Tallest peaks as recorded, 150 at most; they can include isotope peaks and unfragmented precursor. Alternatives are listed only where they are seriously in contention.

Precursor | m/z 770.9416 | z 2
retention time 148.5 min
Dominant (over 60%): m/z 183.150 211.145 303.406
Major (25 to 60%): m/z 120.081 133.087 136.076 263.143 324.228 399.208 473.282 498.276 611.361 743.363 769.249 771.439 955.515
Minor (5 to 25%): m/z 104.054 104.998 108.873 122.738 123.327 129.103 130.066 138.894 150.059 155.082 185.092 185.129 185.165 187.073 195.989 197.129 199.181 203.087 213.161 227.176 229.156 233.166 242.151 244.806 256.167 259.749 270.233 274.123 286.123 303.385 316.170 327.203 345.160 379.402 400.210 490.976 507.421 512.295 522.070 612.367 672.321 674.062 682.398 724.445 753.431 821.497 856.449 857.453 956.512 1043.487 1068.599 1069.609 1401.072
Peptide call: IAMAAPGMLVLPLIM 99%
Elemental formula: C71H125N15O16S3
Monoisotopic mass: 1539.8591 Da
Precursor error: +6.2 ppm
Cleavages seen: 8 of 14
From protein: Sideroflexin-2 (Sfxn2, Q9VVW3)
Residues: 234-248
Taxon: Drosophila melanogaster
Stretches of unproven order: I1-A2, A4-M8, P12-L13
Peak identities: 150.059 y(1) +M, 263.143 y(2) +I, 473.282 y(4) +PL, 185.129 b(2) +IA, 316.170 b(3) +M, 743.363 b(8), 856.449 b(9) +L, 955.515 b(10) +V, 1068.599 b(11) +L, 104.054 imm. M, 857.453 b(9) isotope, 956.512 b(10) isotope, 1069.609 b(11) isotope

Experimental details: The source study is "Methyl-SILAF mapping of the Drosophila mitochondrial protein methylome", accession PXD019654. The sample is from Drosophila melanogaster. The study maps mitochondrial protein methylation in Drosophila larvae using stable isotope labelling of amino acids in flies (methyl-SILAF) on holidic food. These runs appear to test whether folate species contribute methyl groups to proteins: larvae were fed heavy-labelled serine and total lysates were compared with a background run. The protease here was trypsin. Fragmentation technique: HCD.